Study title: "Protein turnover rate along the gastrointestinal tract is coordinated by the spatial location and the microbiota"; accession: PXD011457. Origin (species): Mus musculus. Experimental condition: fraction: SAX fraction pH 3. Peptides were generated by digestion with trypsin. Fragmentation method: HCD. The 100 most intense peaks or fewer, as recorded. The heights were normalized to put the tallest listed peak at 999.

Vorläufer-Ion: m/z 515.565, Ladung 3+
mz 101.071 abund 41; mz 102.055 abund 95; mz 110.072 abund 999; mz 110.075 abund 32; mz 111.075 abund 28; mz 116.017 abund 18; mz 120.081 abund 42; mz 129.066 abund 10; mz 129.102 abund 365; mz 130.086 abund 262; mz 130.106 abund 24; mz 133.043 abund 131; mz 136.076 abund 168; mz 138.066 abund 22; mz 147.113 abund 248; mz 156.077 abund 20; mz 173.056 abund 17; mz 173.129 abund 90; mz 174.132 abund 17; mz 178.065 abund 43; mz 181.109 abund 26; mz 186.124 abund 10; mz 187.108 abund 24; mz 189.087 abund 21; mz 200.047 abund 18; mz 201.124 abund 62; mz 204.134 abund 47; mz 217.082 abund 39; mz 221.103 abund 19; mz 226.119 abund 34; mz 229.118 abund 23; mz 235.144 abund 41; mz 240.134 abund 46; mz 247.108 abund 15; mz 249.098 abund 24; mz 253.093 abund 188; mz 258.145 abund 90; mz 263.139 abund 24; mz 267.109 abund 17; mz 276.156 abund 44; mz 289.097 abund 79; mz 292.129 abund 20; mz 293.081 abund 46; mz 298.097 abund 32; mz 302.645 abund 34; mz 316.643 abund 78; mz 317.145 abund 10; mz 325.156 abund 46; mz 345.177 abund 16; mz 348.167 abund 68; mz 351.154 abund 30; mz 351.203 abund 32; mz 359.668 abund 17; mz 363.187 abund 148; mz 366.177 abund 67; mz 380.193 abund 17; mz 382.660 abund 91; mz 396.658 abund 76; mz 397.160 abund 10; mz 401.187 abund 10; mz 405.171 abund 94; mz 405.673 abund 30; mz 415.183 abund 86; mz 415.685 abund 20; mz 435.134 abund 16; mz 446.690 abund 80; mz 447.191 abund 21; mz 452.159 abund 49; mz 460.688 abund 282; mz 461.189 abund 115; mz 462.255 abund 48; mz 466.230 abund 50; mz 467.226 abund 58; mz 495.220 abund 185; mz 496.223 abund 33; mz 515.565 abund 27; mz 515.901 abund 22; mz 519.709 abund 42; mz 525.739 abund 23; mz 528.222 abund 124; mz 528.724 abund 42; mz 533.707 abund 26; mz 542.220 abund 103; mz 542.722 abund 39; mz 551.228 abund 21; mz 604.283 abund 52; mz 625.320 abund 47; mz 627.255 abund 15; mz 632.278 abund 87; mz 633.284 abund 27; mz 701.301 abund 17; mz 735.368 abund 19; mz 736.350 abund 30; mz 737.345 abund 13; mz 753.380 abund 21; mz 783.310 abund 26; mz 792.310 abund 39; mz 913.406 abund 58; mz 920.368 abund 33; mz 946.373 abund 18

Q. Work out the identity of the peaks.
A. y1 (147.113), y2 (276.156), y3 (363.187), y4 (462.255), y5 (625.320), y6 (753.380), y7 (913.406), y8++ (525.739), b2 (253.093), b3 (366.177), b4 (495.220), b5 (632.278), b5++ (316.643), b6 (792.310), b6++ (396.658), b7 (920.368), b7++ (460.688), b8++ (542.220), y1-H2O (129.102), y1-NH3 (130.086), y2-H2O (258.145), y3-H2O (345.177), y6-H2O (735.368), y6-NH3 (736.350), b3-H2O (348.167), b8-NH3++ (533.707), a4 (467.226), a5 (604.283), prec+++ (515.565), int. VS (187.108), int. SE-CO (189.087), int. DL-CO (201.124), int. SE (217.082), int. DL (229.118), int. YV-CO (235.144), int. EH-H2O (249.098), int. YV (263.139), int. EH (267.109), int. C[Carbamidomethyl]Q (289.097), int. QY (292.129), int. HC[Carbamidomethyl] (298.097), int. LEH (380.193), int. C[Carbamidomethyl]QY (452.159), int. C[Carbamidomethyl]QYV (551.228), imm Q (101.071), imm E (102.055), imm H (110.072), imm C(cam) (133.043), imm Y (136.076), imm H isotope (111.075), y1-H2O isotope (130.106), b5++ isotope (317.145), b6++ isotope (397.160), b7++ isotope (461.189), b4 isotope (496.223), prec+++ isotope (515.901), b8++ isotope (542.722), b5 isotope (633.284)

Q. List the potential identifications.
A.
#1 HDLEHC[Carbamidomethyl]QYVSEK - 99%

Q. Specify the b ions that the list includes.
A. b2, b3, b4, b5, b6, b7 and b8.

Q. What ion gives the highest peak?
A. m/z 110.072 corresponds to imm H, i.e. the immonium ion of histidine.

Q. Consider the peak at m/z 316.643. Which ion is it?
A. The identity of the m/z 316.643 peak is b5++: the first 5 residues (HDLEH), charge 2+.

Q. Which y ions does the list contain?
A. y1, y2, y3, y4, y5, y6, y7 and y8.